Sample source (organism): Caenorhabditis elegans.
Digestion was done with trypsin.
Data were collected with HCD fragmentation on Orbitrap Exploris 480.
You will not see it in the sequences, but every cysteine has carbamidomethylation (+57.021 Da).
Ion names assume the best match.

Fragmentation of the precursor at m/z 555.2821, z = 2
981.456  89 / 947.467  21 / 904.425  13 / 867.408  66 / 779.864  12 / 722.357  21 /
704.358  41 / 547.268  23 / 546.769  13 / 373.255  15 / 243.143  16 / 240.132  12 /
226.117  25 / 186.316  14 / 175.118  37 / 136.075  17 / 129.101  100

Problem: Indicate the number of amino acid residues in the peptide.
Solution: Residue count: 9.

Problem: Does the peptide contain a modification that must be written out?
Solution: No, none to report.

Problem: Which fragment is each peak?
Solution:
ion	m/z
y(1) +R	175.12
y(3) +VV	373.26
y(6) +SED	704.36
y(7) +Y	867.41
y(8) +N	981.46
b(2) +KN	243.14
b(2)-NH3	226.12
p-NH3^2+	546.77
immonium Y	136.08

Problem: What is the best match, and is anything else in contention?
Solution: KNYSEDVVR
Confidence in the match: very high, 99%
Could also be: nothing close

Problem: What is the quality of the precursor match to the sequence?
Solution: m/z (calc) = 555.2829; error = -1.5 ppm.

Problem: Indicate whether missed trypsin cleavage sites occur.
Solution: 1, on the C-terminal side of K1.

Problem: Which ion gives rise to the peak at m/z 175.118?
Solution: It is y(1) at m/z 175.118: the last residue (R), charge 1+.